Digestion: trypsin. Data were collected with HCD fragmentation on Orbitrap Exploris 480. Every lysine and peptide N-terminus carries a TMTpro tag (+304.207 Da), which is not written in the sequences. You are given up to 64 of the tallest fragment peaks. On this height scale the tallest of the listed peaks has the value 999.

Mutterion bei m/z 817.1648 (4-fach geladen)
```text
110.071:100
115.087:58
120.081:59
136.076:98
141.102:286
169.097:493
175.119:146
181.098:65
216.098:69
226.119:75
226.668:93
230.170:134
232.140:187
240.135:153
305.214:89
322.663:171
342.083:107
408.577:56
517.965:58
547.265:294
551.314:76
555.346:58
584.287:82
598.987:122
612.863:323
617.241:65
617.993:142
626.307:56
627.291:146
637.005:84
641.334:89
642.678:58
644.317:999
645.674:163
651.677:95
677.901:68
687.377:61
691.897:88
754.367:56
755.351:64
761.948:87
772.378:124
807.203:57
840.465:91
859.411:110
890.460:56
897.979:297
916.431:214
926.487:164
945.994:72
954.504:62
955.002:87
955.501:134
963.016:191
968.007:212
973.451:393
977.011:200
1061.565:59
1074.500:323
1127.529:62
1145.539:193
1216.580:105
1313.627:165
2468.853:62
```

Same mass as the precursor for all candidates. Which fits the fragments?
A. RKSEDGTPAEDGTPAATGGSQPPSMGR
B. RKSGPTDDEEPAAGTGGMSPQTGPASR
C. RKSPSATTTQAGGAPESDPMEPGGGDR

RKSEDGTPAEDGTPAATGGSQPPSMGR, choice A.

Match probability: 0.99
What each peak is:
- int(PA-CO), 141.102
- int(PA), 169.097
- y1, 175.119
- int(SQ), 216.098
- int(QP), 226.119
- y2, 232.140
- int(PAA), 240.135
- tag ion, 305.214
- y6 2+, 322.663
- y5, 547.265
- b4 2+, 555.346
- b11 3+, 598.987
- b5 2+, 612.863
- b12 3+, 617.993
- y6-H2O, 626.307
- y6-NH3, 627.291
- y6, 644.317
- b13 3+, 651.677
- b7 2+, 691.897
- y7-H2O, 754.367
- y7-NH3, 755.351
- y7, 772.378
- b10 2+, 840.465
- y8, 859.411
- b11 2+, 897.979
- y9, 916.431
- b12 2+, 926.487
- b13-H2O 2+, 968.007
- y10, 973.451
- b13 2+, 977.011
- y11, 1074.500
- y12-H2O, 1127.529
- y12, 1145.539
- y13, 1216.580
- y14, 1313.627